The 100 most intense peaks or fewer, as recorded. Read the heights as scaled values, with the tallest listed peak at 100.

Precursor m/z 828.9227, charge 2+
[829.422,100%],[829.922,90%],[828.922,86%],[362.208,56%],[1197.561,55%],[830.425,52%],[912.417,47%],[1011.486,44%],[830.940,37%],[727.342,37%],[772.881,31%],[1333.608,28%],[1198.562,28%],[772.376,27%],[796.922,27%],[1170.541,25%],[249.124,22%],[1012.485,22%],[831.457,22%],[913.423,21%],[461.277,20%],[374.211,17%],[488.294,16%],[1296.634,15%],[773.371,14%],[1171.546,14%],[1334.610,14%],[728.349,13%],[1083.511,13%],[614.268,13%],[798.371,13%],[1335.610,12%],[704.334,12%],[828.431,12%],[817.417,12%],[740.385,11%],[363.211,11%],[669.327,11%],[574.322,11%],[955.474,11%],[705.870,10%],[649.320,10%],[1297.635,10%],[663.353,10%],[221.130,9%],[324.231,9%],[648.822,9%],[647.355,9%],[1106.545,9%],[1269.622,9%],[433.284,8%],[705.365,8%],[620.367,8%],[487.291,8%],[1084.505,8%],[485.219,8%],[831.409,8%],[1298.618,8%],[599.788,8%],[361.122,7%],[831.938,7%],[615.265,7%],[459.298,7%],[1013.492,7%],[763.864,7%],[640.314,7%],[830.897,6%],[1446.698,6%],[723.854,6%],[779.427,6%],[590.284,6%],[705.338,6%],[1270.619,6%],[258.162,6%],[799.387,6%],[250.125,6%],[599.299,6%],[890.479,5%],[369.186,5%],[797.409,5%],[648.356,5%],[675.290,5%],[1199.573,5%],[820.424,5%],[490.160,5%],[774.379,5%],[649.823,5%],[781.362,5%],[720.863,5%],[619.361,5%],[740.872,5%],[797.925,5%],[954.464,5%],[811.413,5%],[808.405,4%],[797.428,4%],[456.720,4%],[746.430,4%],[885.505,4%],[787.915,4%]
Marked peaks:
b_3 324.231
a_4 459.298
y_3 485.219
b_4 487.291
b_5 574.322
PIYSE internal 590.284
y_4 614.268
y_11++ 723.854
y_5 727.342
y_5 M+1 728.349
y_12-NH3++ 763.864
y_12++ 772.376
y_12++ M+1 772.881
prec-CH4SO++ 796.922
prec-CH4SO++ M+1 797.428
prec-CH4SO++ M+2 797.925
b_7-H2O 799.387
b_7 817.417
prec++ 828.922
prec++ M+1 829.422
prec++ M+2 829.922
prec++ M+3 830.425
y_7 954.464
y_8 1083.511
y_8 M+1 1084.505
y_9-CH4SO 1106.545
y_9 1170.541
y_9 M+1 1171.546
y_10 1333.608
y_10 M+1 1334.610
y_10 M+2 1335.610
y_11 1446.698
Call: LPIYSENIIEM(ox)YR, probability 0.99
Mods: oxidation on M11
Elemental formula: C75H117N17O23S
Monoisotopic mass: 1655.8229 Da
Mass error: +4.8 ppm
Explained intensity: 46%
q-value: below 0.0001
From protein: Myosin-10 (MYH10, P35580)
Protein's organism: Homo sapiens
Observed mass: 1655.831 Da
Specificity: one end was not made by the enzyme
Order taken from the database: M11-R13

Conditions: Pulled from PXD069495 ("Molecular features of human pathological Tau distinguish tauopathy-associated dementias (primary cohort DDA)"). Source organism: Homo sapiens. Sample details: material: cerebral cortex; clinical group: chronic traumatic encephalopathy; extract: sarkosyl-insoluble fraction. Digestion of the proteins employed trypsin. The peptides were measured on timsTOF Pro.